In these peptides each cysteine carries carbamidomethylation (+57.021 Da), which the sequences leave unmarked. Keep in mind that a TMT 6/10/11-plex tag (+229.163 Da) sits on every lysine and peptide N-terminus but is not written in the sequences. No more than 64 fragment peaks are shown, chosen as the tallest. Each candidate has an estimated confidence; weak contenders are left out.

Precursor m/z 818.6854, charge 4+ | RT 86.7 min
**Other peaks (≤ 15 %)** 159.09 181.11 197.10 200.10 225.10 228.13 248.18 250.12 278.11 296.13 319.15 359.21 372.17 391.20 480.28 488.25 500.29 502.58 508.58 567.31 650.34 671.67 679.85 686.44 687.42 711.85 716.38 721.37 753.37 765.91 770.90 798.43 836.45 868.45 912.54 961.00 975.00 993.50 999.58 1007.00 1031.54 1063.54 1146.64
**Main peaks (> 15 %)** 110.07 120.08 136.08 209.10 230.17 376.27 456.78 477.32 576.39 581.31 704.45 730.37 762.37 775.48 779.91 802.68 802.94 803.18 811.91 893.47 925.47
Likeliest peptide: EENKSDM(+15.99)NTVLNYIFSHAQVTK - 0.99
Mods: oxidation on M7
Theoretical neutral mass: 3270.7163 Da
Matched intensity: 80%
Cleavages seen: 18 of 21
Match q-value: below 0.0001
Neutral mass: 3270.712 Da
Order not fixed by the main ion series: N3-K4, S5-D6, M7-N8
Peaks accounted for:
110.07 → Imm-H
120.08 → Imm-F
136.08 → Imm-Y
181.11 → HA-CO internal
197.10 → SH-CO internal
200.10 → AQ internal
209.10 → HA internal
225.10 → SH internal
228.13 → LN internal
230.17 → whole tag
250.12 → NY-CO internal
278.11 → NY internal
296.13 → SHA internal
359.21 → b_1
372.17 → FSH internal
376.27 → y_1
391.20 → LNY internal
456.78 → y_6++
477.32 → y_2
480.28 → b_4++
488.25 → b_2
500.29 → y_7++
576.39 → y_3
581.31 → b_6++
686.44 → y_4-H2O
687.42 → y_4-NH3
704.45 → y_4
711.85 → b_8++
753.37 → b_9-H2O++
762.37 → b_9++
775.48 → y_5
802.68 → precursor-CH4SO++++
802.94 → precursor-CH4SO++++ isotope
803.18 → precursor-CH4SO++++ 2nd isotope
811.91 → b_10++
868.45 → b_11++
912.54 → y_6
925.47 → b_12++
999.58 → y_7
1007.00 → b_13++
1063.54 → b_14++
1146.64 → y_8

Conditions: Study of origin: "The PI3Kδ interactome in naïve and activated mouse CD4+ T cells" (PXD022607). This one is from Mus musculus. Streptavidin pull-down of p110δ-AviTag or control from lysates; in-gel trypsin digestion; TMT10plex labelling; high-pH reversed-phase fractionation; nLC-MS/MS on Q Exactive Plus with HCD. The proteins underwent trypsin digestion. MS instrument: Q Exactive Plus | fragmentation: HCD.